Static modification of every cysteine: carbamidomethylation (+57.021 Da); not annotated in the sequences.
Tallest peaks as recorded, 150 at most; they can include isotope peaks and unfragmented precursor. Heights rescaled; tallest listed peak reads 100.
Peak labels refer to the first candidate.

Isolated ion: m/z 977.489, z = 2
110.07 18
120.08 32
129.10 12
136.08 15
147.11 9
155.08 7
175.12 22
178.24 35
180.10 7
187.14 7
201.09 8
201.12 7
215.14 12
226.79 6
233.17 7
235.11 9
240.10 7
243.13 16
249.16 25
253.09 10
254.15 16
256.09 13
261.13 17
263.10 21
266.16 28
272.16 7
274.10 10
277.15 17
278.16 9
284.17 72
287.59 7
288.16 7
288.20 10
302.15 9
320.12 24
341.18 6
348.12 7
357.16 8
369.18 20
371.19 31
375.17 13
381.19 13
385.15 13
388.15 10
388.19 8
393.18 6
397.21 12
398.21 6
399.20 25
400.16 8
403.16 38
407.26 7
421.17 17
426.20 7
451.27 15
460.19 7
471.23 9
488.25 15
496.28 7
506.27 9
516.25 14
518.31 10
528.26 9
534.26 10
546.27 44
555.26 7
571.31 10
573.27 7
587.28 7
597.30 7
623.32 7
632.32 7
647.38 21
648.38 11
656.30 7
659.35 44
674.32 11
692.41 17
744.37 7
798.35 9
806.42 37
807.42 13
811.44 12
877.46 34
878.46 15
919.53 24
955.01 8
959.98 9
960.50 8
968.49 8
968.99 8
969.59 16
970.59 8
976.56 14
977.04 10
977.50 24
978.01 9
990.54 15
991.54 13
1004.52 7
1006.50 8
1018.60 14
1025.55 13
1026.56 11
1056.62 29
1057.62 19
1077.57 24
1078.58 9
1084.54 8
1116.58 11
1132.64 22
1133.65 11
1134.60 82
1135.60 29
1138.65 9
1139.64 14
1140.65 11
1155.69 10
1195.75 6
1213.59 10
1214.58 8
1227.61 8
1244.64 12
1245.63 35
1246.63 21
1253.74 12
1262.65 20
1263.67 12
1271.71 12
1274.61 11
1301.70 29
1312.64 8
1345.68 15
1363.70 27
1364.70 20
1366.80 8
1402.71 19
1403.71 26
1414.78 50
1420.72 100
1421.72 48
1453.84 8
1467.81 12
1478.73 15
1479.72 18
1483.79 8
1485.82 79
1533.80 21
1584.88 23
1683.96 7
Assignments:
ion	m/z
imm(H)	110.07
imm(F)	120.08
y(1)-H2O	129.10
y(1)	147.11
int TL-CO	187.14
int SL	201.12
int TL	215.14
a(2)	235.11
int DH	253.09
int GTL-H2O	254.15
int N[Deamidated]GT-H2O	256.09
b(2)	263.10
y(2)-H2O	266.16
int GTL	272.16
int N[Deamidated]GT	274.10
y(2)	284.17
b(3)	320.12
y(3)-H2O	381.19
a(4)	393.18
y(3)	399.20
int FDH	400.16
b(4)-H2O	403.16
b(4)	421.17
b(5)-H2O	516.25
y(4)-H2O	528.26
b(5)	534.26
y(4)	546.27
b(6)-H2O	573.27
y(11)-NH3^2+	623.32
y(5)	659.35
b(7)-H2O	674.32
y(6)	806.42
y(6) iso1	807.42
y(7)	877.46
y(7) iso1	878.46
y(8)	990.54
y(8) iso1	991.54
y(9)	1077.57
y(9) iso1	1078.58
y(10)-H2O	1116.58
y(10)	1134.60
y(10) iso1	1135.60
y(11)-H2O	1244.64
y(11)-NH3	1245.63
y(11)-NH3 iso1	1246.63
y(11)	1262.65
y(12)-H2O	1345.68
y(12)	1363.70
y(12) iso1	1364.70
y(13)-H2O	1402.71
y(13)-H2O iso1	1403.71
y(13)	1420.72
y(13) iso1	1421.72
y(14)	1533.80
First choice: FN[Deamidated]GTLGTQGSLAFLFDHK
Match probability: 0.98
Modifications: deamidation on N2; Share of listed intensity explained: 49%; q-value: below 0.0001; Precursor neutral mass: 1952.963 Da; Order not shown by the fragments: F1-N2

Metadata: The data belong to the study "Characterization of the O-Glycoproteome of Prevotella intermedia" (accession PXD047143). The sample analysed here came from Prevotella intermedia ATCC 25611 = DSM 20706. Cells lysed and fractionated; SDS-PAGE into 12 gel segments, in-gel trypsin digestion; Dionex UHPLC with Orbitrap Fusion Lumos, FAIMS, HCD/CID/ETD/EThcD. Recorded for this sample: strain: ATCC 25611. Digestion was done with trypsin. Spectra were recorded on Orbitrap Fusion Lumos using HCD fragmentation.